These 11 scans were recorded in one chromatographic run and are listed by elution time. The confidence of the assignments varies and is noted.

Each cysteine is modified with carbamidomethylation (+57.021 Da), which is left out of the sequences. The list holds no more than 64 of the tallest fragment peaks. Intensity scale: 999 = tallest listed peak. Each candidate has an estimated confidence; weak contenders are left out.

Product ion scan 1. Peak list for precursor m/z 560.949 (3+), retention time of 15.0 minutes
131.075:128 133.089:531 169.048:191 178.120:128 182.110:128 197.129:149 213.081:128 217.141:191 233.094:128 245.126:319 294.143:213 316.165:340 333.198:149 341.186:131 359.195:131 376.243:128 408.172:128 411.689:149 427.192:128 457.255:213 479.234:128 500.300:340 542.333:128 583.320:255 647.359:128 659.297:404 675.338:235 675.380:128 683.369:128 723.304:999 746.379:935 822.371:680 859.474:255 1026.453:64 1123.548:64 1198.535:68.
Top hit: PVYPFAAIVGQDEM[+15.9949]K
Confidence in the match: 0.80
Fragment annotation:
131.075:128 [n/a] 133.089:531 [n/a] 169.048:191 [n/a] 178.120:128 [n/a] 182.110:128 [n/a] 197.129:149 [b2] 213.081:128 [n/a] 217.141:191 [n/a] 233.094:128 [n/a] 245.126:319 [n/a] 294.143:213 [y2] 316.165:340 [internal-PFA] 333.198:149 [n/a] 341.186:131 [n/a] 359.195:131 [y3-CH4SO] 376.243:128 [n/a] 408.172:128 [n/a] 411.689:149 [y7^2] 427.192:128 [n/a] 457.255:213 [n/a] 479.234:128 [internal-YPFA] 500.300:340 [n/a] 542.333:128 [n/a] 583.320:255 [n/a] 647.359:128 [a6] 659.297:404 [y6-CH4SO] 675.338:235 [b6] 675.380:128 [n/a] 683.369:128 [n/a] 723.304:999 [y6] 746.379:935 [b7] 822.371:680 [y7] 859.474:255 [b8] 1026.453:64 [n/a] 1123.548:64 [n/a] 1198.535:68 [n/a].

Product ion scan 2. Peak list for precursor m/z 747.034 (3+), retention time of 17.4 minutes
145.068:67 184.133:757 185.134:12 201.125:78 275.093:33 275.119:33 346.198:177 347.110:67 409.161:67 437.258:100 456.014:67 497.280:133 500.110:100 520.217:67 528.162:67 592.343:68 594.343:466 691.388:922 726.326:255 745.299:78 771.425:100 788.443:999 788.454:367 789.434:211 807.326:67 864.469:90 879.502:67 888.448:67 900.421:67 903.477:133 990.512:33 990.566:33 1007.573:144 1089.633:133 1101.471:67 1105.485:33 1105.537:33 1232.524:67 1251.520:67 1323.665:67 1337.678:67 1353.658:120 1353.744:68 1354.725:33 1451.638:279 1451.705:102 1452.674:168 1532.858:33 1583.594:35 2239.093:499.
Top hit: LSS[+79.9663]IARPTAQGSSDPPPPQPR
Confidence in the match: 0.75
Next best: LSSIARPT[+79.9663]AQGSSDPPPPQPR - 0.10; LS[+79.9663]SIARPTAQGSSDPPPPQPR - 0.05
Same sequence; the site is what is uncertain.
Fragment annotation (first sequence):
145.068:67 [n/a] 184.133:757 [n/a] 185.134:12 [n/a] 201.125:78 [b2] 275.093:33 [n/a] 275.119:33 [n/a] 346.198:177 [y6^2] 347.110:67 [n/a] 409.161:67 [n/a] 437.258:100 [n/a] 456.014:67 [n/a] 497.280:133 [y4] 500.110:100 [n/a] 520.217:67 [n/a] 528.162:67 [n/a] 592.343:68 [n/a] 594.343:466 [y5] 691.388:922 [y6] 726.326:255 [b14^2] 745.299:78 [n/a] 771.425:100 [y7-NH3] 788.443:999 [y7] 788.454:367 [n/a] 789.434:211 [n/a] 807.326:67 [n/a] 864.469:90 [n/a] 879.502:67 [b9-H3PO4] 888.448:67 [b8-H2O] 900.421:67 [n/a] 903.477:133 [y8] 990.512:33 [y9] 990.566:33 [n/a] 1007.573:144 [b10-H3PO4] 1089.633:133 [n/a] 1101.471:67 [n/a] 1105.485:33 [n/a] 1105.537:33 [b10] 1232.524:67 [n/a] 1251.520:67 [n/a] 1323.665:67 [n/a] 1337.678:67 [n/a] 1353.658:120 [b14-H3PO4] 1353.744:68 [n/a] 1354.725:33 [n/a] 1451.638:279 [b14] 1451.705:102 [n/a] 1452.674:168 [n/a] 1532.858:33 [n/a] 1583.594:35 [n/a] 2239.093:499 [precursor].

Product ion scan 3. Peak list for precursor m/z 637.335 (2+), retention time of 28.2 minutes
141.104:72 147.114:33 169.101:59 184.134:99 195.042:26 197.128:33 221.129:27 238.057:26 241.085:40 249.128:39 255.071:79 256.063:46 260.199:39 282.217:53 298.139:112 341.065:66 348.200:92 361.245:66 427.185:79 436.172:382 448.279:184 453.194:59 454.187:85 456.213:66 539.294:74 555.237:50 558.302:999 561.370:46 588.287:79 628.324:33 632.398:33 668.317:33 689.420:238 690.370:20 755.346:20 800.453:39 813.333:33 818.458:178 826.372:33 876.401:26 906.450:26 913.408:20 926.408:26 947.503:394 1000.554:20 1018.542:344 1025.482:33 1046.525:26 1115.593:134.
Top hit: SAPAEEGAISTLK
Confidence in the match: 0.99
Fragment annotation:
141.104:72 [n/a] 147.114:33 [y1] 169.101:59 [n/a] 184.134:99 [n/a] 195.042:26 [n/a] 197.128:33 [n/a] 221.129:27 [n/a] 238.057:26 [n/a] 241.085:40 [n/a] 249.128:39 [n/a] 255.071:79 [n/a] 256.063:46 [n/a] 260.199:39 [y2] 282.217:53 [n/a] 298.139:112 [internal-PAE] 341.065:66 [n/a] 348.200:92 [n/a] 361.245:66 [y3] 427.185:79 [internal-PAEE] 436.172:382 [n/a] 448.279:184 [y4] 453.194:59 [n/a] 454.187:85 [n/a] 456.213:66 [b5] 539.294:74 [n/a] 555.237:50 [internal-PAEEGA] 558.302:999 [y11^2] 561.370:46 [y5] 588.287:79 [n/a] 628.324:33 [precursor-H2O^2] 632.398:33 [y6] 668.317:33 [n/a] 689.420:238 [y7] 690.370:20 [n/a] 755.346:20 [n/a] 800.453:39 [y8-H2O] 813.333:33 [n/a] 818.458:178 [y8] 826.372:33 [n/a] 876.401:26 [n/a] 906.450:26 [n/a] 913.408:20 [b10] 926.408:26 [n/a] 947.503:394 [y9] 1000.554:20 [n/a] 1018.542:344 [y10] 1025.482:33 [n/a] 1046.525:26 [n/a] 1115.593:134 [y11].

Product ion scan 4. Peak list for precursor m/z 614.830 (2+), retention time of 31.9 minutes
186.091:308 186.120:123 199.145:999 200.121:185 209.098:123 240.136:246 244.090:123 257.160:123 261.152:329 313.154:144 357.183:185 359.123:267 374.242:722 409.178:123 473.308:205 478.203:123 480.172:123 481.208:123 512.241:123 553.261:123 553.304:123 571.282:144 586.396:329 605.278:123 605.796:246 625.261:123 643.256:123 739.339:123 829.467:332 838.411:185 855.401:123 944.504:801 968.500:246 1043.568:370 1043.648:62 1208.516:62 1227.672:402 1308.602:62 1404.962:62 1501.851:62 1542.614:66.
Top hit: ANVDDQIVLNK
Confidence in the match: 0.99
Fragment annotation:
186.091:308 [b2] 186.120:123 [n/a] 199.145:999 [n/a] 200.121:185 [n/a] 209.098:123 [n/a] 240.136:246 [n/a] 244.090:123 [internal-DQ] 257.160:123 [a3] 261.152:329 [y2] 313.154:144 [n/a] 357.183:185 [n/a] 359.123:267 [n/a] 374.242:722 [y3] 409.178:123 [n/a] 473.308:205 [y4] 478.203:123 [n/a] 480.172:123 [n/a] 481.208:123 [n/a] 512.241:123 [n/a] 553.261:123 [n/a] 553.304:123 [n/a] 571.282:144 [n/a] 586.396:329 [y5] 605.278:123 [n/a] 605.796:246 [n/a] 625.261:123 [b6-H2O] 643.256:123 [b6] 739.339:123 [b7-NH3] 829.467:332 [y7] 838.411:185 [b8-NH3] 855.401:123 [n/a] 944.504:801 [y8] 968.500:246 [b9] 1043.568:370 [y9] 1043.648:62 [n/a] 1208.516:62 [n/a] 1227.672:402 [n/a] 1308.602:62 [n/a] 1404.962:62 [n/a] 1501.851:62 [n/a] 1542.614:66 [n/a].

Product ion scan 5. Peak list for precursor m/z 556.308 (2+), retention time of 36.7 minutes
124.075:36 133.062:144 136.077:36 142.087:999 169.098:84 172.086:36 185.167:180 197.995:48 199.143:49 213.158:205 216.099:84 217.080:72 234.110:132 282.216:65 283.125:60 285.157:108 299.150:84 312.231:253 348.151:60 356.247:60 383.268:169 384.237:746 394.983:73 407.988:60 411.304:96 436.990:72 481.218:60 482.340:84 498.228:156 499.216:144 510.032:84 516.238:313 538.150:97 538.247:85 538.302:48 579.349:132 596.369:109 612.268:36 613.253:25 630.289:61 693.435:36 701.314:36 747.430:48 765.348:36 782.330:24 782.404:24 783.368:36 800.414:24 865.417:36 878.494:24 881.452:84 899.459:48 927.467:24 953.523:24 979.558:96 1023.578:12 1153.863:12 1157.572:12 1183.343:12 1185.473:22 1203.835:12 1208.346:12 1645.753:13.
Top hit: VLVVANPANTN
Confidence in the match: 0.99
Fragment annotation:
124.075:36 [n/a] 133.062:144 [y1] 136.077:36 [n/a] 142.087:999 [n/a] 169.098:84 [internal-PA] 172.086:36 [n/a] 185.167:180 [a2] 197.995:48 [n/a] 199.143:49 [internal-VV] 213.158:205 [b2] 216.099:84 [y2-H2O] 217.080:72 [y2-NH3] 234.110:132 [y2] 282.216:65 [n/a] 283.125:60 [n/a] 285.157:108 [internal-VAN] 299.150:84 [n/a] 312.231:253 [b3] 348.151:60 [y3] 356.247:60 [n/a] 383.268:169 [internal-LVVA] 384.237:746 [n/a] 394.983:73 [n/a] 407.988:60 [n/a] 411.304:96 [b4] 436.990:72 [n/a] 481.218:60 [n/a] 482.340:84 [b5] 498.228:156 [y5-H2O] 499.216:144 [y5-NH3] 510.032:84 [n/a] 516.238:313 [y5] 538.150:97 [n/a] 538.247:85 [n/a] 538.302:48 [n/a] 579.349:132 [b6-NH3] 596.369:109 [b6] 612.268:36 [y6-H2O] 613.253:25 [y6-NH3] 630.289:61 [y6] 693.435:36 [b7] 701.314:36 [y7] 747.430:48 [b8-NH3] 765.348:36 [n/a] 782.330:24 [n/a] 782.404:24 [n/a] 783.368:36 [y8-NH3] 800.414:24 [n/a] 865.417:36 [n/a] 878.494:24 [b9] 881.452:84 [y9-H2O] 899.459:48 [y9] 927.467:24 [n/a] 953.523:24 [n/a] 979.558:96 [b10] 1023.578:12 [n/a] 1153.863:12 [n/a] 1157.572:12 [n/a] 1183.343:12 [n/a] 1185.473:22 [n/a] 1203.835:12 [n/a] 1208.346:12 [n/a] 1645.753:13 [n/a].

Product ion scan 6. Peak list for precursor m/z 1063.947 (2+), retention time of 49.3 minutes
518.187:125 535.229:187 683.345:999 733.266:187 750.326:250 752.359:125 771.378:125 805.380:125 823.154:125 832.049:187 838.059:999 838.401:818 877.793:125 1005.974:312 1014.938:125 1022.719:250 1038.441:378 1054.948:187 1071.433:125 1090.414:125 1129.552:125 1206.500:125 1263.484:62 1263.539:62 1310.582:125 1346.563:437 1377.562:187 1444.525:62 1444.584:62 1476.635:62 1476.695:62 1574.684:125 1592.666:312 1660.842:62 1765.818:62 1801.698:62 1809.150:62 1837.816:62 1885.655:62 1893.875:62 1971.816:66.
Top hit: SSM[+15.9949]NVNTGGGPASTS[+79.9663]PPYGIH
Confidence in the match: 0.70
Next best: SSM[+15.9949]NVNTGGGPAS[+79.9663]TSPPYGIH - 0.10; SSM[+15.9949]NVNTGGGPAST[+79.9663]SPPYGIH - 0.05
Same sequence; the site is what is uncertain.
Fragment annotation (first sequence):
518.187:125 [b5-NH3] 535.229:187 [b5] 683.345:999 [y6] 733.266:187 [b7-NH3] 750.326:250 [n/a] 752.359:125 [y7-H3PO4] 771.378:125 [n/a] 805.380:125 [n/a] 823.154:125 [n/a] 832.049:187 [n/a] 838.059:999 [n/a] 838.401:818 [n/a] 877.793:125 [n/a] 1005.974:312 [n/a] 1014.938:125 [precursor-H3PO4^2] 1022.719:250 [n/a] 1038.441:378 [y9] 1054.948:187 [precursor-H2O^2] 1071.433:125 [b12-H2O] 1090.414:125 [n/a] 1129.552:125 [n/a] 1206.500:125 [y11] 1263.484:62 [n/a] 1263.539:62 [y12] 1310.582:125 [n/a] 1346.563:437 [b15-H3PO4] 1377.562:187 [y14] 1444.525:62 [b15] 1444.584:62 [n/a] 1476.635:62 [n/a] 1476.695:62 [n/a] 1574.684:125 [y16-H2O] 1592.666:312 [y16] 1660.842:62 [n/a] 1765.818:62 [n/a] 1801.698:62 [b18] 1809.150:62 [n/a] 1837.816:62 [n/a] 1885.655:62 [n/a] 1893.875:62 [n/a] 1971.816:66 [b20].

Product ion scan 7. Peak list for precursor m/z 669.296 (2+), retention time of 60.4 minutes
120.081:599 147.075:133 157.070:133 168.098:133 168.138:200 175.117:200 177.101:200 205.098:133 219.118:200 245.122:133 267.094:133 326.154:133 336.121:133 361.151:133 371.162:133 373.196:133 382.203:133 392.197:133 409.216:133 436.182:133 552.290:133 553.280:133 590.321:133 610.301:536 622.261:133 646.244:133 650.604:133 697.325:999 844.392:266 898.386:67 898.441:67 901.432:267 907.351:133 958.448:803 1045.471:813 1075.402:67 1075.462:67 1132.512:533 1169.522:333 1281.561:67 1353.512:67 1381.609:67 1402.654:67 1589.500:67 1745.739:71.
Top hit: unidentified

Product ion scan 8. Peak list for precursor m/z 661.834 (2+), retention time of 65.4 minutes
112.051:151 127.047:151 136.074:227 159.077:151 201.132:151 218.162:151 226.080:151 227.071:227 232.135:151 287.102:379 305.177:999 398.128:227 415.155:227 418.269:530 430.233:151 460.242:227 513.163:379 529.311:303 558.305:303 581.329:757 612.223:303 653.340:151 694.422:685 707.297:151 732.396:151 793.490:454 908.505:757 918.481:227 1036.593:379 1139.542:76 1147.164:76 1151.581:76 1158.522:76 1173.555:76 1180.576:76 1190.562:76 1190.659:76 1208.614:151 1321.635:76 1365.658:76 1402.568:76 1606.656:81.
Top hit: NGN[+0.9840]QDVIYLSAK
Confidence in the match: 0.45
Next best: NGN[+0.9840]QDVLYLSAK - 0.45
These differ only by I and L, which have the same mass.
Fragment annotation (first sequence):
112.051:151 [n/a] 127.047:151 [n/a] 136.074:227 [Imm-Y] 159.077:151 [internal-SA] 201.132:151 [n/a] 218.162:151 [n/a] 226.080:151 [n/a] 227.071:227 [n/a] 232.135:151 [n/a] 287.102:379 [b3] 305.177:999 [y3] 398.128:227 [b4-NH3] 415.155:227 [b4] 418.269:530 [y4] 430.233:151 [n/a] 460.242:227 [n/a] 513.163:379 [b5-NH3] 529.311:303 [n/a] 558.305:303 [n/a] 581.329:757 [y5] 612.223:303 [b6-NH3] 653.340:151 [n/a] 694.422:685 [y6] 707.297:151 [n/a] 732.396:151 [n/a] 793.490:454 [y7] 908.505:757 [y8] 918.481:227 [n/a] 1036.593:379 [n/a] 1139.542:76 [n/a] 1147.164:76 [n/a] 1151.581:76 [y10] 1158.522:76 [b11-H2O] 1173.555:76 [n/a] 1180.576:76 [n/a] 1190.562:76 [n/a] 1190.659:76 [n/a] 1208.614:151 [y11] 1321.635:76 [n/a] 1365.658:76 [n/a] 1402.568:76 [n/a] 1606.656:81 [n/a].

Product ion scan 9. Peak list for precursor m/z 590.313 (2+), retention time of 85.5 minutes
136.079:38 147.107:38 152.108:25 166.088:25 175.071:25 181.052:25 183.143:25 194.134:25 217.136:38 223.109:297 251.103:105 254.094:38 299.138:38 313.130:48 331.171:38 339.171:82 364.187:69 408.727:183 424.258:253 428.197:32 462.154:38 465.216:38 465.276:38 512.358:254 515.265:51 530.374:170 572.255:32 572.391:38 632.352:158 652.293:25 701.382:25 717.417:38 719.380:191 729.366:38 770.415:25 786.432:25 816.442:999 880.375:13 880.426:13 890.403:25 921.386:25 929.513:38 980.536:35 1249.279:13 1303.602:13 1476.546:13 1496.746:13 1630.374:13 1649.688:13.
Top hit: SYLPSGGPFVR
Confidence in the match: 0.65
Fragment annotation:
136.079:38 [n/a] 147.107:38 [n/a] 152.108:25 [n/a] 166.088:25 [n/a] 175.071:25 [n/a] 181.052:25 [n/a] 183.143:25 [n/a] 194.134:25 [n/a] 217.136:38 [n/a] 223.109:297 [a2] 251.103:105 [b2] 254.094:38 [n/a] 299.138:38 [n/a] 313.130:48 [n/a] 331.171:38 [n/a] 339.171:82 [n/a] 364.187:69 [b3] 408.727:183 [y8^2] 424.258:253 [n/a] 428.197:32 [n/a] 462.154:38 [n/a] 465.216:38 [n/a] 465.276:38 [n/a] 512.358:254 [n/a] 515.265:51 [n/a] 530.374:170 [n/a] 572.255:32 [n/a] 572.391:38 [n/a] 632.352:158 [y6] 652.293:25 [n/a] 701.382:25 [y7-H2O] 717.417:38 [n/a] 719.380:191 [y7] 729.366:38 [n/a] 770.415:25 [n/a] 786.432:25 [n/a] 816.442:999 [y8] 880.375:13 [n/a] 880.426:13 [n/a] 890.403:25 [n/a] 921.386:25 [n/a] 929.513:38 [y9] 980.536:35 [n/a] 1249.279:13 [n/a] 1303.602:13 [n/a] 1476.546:13 [n/a] 1496.746:13 [n/a] 1630.374:13 [n/a] 1649.688:13 [n/a].

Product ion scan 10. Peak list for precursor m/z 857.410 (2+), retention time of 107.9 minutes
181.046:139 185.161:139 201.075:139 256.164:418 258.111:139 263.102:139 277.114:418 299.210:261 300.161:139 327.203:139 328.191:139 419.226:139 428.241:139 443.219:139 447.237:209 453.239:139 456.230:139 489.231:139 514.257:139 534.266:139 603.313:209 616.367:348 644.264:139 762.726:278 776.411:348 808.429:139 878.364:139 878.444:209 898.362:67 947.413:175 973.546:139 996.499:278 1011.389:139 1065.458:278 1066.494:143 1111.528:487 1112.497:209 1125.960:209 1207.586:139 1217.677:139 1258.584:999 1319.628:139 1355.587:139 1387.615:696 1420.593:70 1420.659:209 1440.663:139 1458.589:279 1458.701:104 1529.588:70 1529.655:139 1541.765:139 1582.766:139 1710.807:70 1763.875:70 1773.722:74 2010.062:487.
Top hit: LAAAEFDGYCAGELVK
Confidence in the match: 0.90
Fragment annotation:
181.046:139 [n/a] 185.161:139 [n/a] 201.075:139 [n/a] 256.164:418 [b3] 258.111:139 [internal-AGE] 263.102:139 [n/a] 277.114:418 [n/a] 299.210:261 [a4] 300.161:139 [n/a] 327.203:139 [b4] 328.191:139 [n/a] 419.226:139 [n/a] 428.241:139 [n/a] 443.219:139 [n/a] 447.237:209 [n/a] 453.239:139 [n/a] 456.230:139 [n/a] 489.231:139 [n/a] 514.257:139 [n/a] 534.266:139 [n/a] 603.313:209 [b6] 616.367:348 [y6] 644.264:139 [n/a] 762.726:278 [n/a] 776.411:348 [y7] 808.429:139 [n/a] 878.364:139 [n/a] 878.444:209 [n/a] 898.362:67 [n/a] 947.413:175 [n/a] 973.546:139 [n/a] 996.499:278 [y9] 1011.389:139 [n/a] 1065.458:278 [n/a] 1066.494:143 [n/a] 1111.528:487 [y10] 1112.497:209 [n/a] 1125.960:209 [n/a] 1207.586:139 [n/a] 1217.677:139 [n/a] 1258.584:999 [y11] 1319.628:139 [n/a] 1355.587:139 [n/a] 1387.615:696 [y12] 1420.593:70 [n/a] 1420.659:209 [n/a] 1440.663:139 [y13-H2O] 1458.589:279 [n/a] 1458.701:104 [n/a] 1529.588:70 [n/a] 1529.655:139 [n/a] 1541.765:139 [n/a] 1582.766:139 [n/a] 1710.807:70 [n/a] 1763.875:70 [n/a] 1773.722:74 [n/a] 2010.062:487 [n/a].

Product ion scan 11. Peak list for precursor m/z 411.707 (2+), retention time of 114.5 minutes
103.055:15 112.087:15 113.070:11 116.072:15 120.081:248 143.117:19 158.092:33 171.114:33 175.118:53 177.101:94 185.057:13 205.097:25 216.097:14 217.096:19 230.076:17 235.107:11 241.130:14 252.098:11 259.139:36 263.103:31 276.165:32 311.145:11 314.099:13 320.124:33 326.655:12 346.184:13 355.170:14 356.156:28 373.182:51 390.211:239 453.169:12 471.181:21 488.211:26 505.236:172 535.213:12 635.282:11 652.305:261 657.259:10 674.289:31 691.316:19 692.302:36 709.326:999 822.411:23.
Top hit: IGFDNTR
Confidence in the match: 0.99
Fragment annotation:
103.055:15 [n/a] 112.087:15 [Imm-R-NH3] 113.070:11 [n/a] 116.072:15 [n/a] 120.081:248 [Imm-F] 143.117:19 [a2] 158.092:33 [y1-NH3] 171.114:33 [b2] 175.118:53 [y1] 177.101:94 [internal-GF-CO] 185.057:13 [n/a] 205.097:25 [internal-GF] 216.097:14 [internal-NT] 217.096:19 [n/a] 230.076:17 [internal-DN] 235.107:11 [internal-FD-CO] 241.130:14 [n/a] 252.098:11 [n/a] 259.139:36 [y2-NH3] 263.103:31 [internal-FD] 276.165:32 [y2] 311.145:11 [n/a] 314.099:13 [n/a] 320.124:33 [internal-GFD] 326.655:12 [y5^2] 346.184:13 [n/a] 355.170:14 [y6^2] 356.156:28 [n/a] 373.182:51 [y3-NH3] 390.211:239 [y3] 453.169:12 [n/a] 471.181:21 [n/a] 488.211:26 [y4-NH3] 505.236:172 [y4] 535.213:12 [n/a] 635.282:11 [y5-NH3] 652.305:261 [y5] 657.259:10 [n/a] 674.289:31 [n/a] 691.316:19 [y6-H2O] 692.302:36 [y6-NH3] 709.326:999 [y6] 822.411:23 [precursor].

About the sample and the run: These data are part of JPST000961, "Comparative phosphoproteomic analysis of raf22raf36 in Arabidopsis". This one is from Arabidopsis thaliana. The study examines how the Raf-like kinases Raf36 and Raf22, which act downstream of SnRK2 kinases, shape abscisic acid (ABA) signalling in Arabidopsis. Phosphoproteomes of wild-type and raf22raf36-1 double mutant plants were compared to find proteins phosphorylated downstream of these kinases. Digested with trypsin. What were the spectra measured on? TripleTOF 5600.